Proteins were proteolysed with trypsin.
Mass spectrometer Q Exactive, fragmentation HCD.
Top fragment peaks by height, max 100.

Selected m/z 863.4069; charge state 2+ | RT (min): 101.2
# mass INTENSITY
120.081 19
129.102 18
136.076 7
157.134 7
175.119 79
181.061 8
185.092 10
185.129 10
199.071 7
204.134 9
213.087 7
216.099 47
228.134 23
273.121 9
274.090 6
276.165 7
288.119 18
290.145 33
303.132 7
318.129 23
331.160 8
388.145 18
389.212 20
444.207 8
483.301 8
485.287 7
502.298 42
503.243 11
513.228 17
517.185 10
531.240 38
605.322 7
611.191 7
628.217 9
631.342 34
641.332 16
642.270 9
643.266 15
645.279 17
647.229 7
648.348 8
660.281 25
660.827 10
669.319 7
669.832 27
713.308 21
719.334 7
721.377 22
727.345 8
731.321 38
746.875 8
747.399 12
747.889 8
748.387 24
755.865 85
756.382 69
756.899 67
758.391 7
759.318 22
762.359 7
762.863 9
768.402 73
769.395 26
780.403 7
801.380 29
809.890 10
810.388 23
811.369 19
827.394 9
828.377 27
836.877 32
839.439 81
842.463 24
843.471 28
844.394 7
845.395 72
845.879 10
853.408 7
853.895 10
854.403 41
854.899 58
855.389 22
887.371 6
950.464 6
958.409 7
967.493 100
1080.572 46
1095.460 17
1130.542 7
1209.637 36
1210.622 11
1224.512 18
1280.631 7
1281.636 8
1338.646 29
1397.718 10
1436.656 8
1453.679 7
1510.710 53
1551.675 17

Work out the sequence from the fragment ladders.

Precursor (2+) at m/z 863.4069: neutral mass 1724.799 Da.

y ions read from the C-terminal end; the starting point is water plus a proton (19.018):
y1 175.119: +156.101 = R
y2 290.145: +115.026 = D
y3 389.212: +99.067 = V
y4 502.298: +113.086 = L/I
y5 631.342: +129.044 = E
y6 768.402: +137.060 = H
y7 839.439: +71.037 = A
y8 967.493: +128.054 = Q
y9 1080.572: +113.079 = L/I
y11 1338.646: +258.074 = a gap consistent with E + E
y12 1453.679: +115.033 = D
y13 1510.710: +57.031 = G
From: last y ion; to: whole peptide (MH+); difference: 215.10 = a gap, perhaps N + T, or Q + S

The b ladder begins at 1.007 (a proton) and is read from the N-terminus:
b2 216.099: +215.092 = a gap, perhaps N + T, or Q + S
b3 273.121: +57.022 = G
b4 388.145: +115.024 = D
b5 517.185: +129.040 = E
b7 759.318: +242.133 = a gap, perhaps E + L/I, or K + N
b8 887.371: +128.053 = Q
b9 958.409: +71.038 = A
b10 1095.460: +137.051 = H
b11 1224.512: +129.052 = E
b13 1436.656: +212.144 = a gap, perhaps L/I + V
b14 1551.675: +115.019 = D
MH+ less water exceeds the last b ion by 156.12, corresponding to R

Between the cleavages of b 517.185 and y 1080.572, by the precursor mass: 129.06 = E

Partial sequence: [215.092 Da]GDEELQAHELVDR. L = Leu or Ile.

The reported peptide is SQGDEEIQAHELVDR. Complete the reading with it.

SQ accounts for the 215.092 gap (calc. 215.091).
Total: 1724.797 Da calculated, 1724.799 Da from the precursor.

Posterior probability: 99%
Matched peaks:
175.119: y1
199.071: b2-NH3
216.099: b2
273.121: b3
290.145: y2
388.145: b4
389.212: y3
502.298: y4
517.185: b5
605.322: y10++
628.217: b6-H2O
631.342: y5
660.827: y11-H2O++
669.832: y11++
727.345: y12++
731.321: a7
755.865: y13++
759.318: b7
768.402: y6
811.369: y14-NH3++
839.439: y7
854.403: p-H2O++
854.899: p-NH3++
887.371: b8
950.464: y8-NH3
958.409: b9
967.493: y8
1080.572: y9
1095.460: b10
1209.637: y10
1224.512: b11
1338.646: y11
1436.656: b13
1453.679: y12
1510.710: y13
1551.675: b14